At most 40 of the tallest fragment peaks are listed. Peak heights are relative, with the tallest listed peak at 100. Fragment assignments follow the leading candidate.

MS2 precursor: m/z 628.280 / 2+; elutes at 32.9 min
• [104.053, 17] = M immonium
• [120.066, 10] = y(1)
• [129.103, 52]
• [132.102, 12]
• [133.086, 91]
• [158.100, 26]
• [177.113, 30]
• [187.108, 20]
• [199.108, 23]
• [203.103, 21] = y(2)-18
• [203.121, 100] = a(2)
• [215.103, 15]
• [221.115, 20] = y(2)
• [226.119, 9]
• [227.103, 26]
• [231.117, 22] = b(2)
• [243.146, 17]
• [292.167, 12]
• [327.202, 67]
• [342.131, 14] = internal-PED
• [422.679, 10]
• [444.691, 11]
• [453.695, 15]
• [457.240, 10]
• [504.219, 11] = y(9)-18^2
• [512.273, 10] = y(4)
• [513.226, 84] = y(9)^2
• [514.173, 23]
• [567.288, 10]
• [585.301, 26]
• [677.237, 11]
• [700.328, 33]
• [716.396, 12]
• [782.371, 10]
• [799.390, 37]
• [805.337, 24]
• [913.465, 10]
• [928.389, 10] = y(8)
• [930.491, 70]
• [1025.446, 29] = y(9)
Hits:
  MVPEDGDYKTT | 0.99
Modified residues: none
Theoretical neutral mass: 1254.5438 Da
Cleavages seen: 5 of 10
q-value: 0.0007
Residues the ladder does not order: M1-V2, E4-D7, Y8-K9

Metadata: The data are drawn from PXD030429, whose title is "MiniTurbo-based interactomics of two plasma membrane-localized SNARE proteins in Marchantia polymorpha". This one is from Marchantia polymorpha. For digestion, trypsin was used. Precursors were fragmented using HCD; instrument: Q Exactive.